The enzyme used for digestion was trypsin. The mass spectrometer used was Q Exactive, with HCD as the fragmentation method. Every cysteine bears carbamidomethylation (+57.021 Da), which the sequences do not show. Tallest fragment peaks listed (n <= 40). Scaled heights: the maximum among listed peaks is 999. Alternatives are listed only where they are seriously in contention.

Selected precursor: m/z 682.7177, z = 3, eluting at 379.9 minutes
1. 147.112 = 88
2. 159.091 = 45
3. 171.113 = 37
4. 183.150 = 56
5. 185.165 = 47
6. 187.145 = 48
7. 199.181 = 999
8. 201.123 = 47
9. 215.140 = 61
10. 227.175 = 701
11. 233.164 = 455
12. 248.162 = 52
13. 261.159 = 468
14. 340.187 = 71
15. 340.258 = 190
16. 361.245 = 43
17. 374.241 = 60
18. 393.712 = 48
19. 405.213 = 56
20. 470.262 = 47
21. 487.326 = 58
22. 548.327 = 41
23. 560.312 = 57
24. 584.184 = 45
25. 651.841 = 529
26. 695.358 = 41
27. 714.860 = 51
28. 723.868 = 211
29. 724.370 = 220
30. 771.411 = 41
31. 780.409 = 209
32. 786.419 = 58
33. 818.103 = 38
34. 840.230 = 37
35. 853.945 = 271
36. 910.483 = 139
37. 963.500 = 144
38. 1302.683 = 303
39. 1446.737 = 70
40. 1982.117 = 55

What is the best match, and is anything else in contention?
LIIFIGSPIETEEKDLTK
Est. probability: 0.99
Also possible: n/a

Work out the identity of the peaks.
199.181 -> a2, 227.175 -> b2, 651.841 -> y11^2, 261.159 -> int. IF, 233.164 -> int. IF-28, 1302.683 -> y11, 853.945 -> y15^2, 724.370 -> y13^2 13C, 723.868 -> y13^2, 780.409 -> y14^2, 340.258 -> b3, 963.500 -> y8, 910.483 -> y16^2, 147.112 -> y1, 340.187 -> int. PIE, 1446.737 -> y13, 215.140 -> int. LT, 374.241 -> int. IIF, 487.326 -> b4, 405.213 -> int. FIGS, 248.162 -> y2, 714.860 -> y13-18^2, 187.145 -> int. LT-28, 361.245 -> y3, 771.411 -> y14-18^2, 695.358 -> y12^2, 171.113 -> int. IG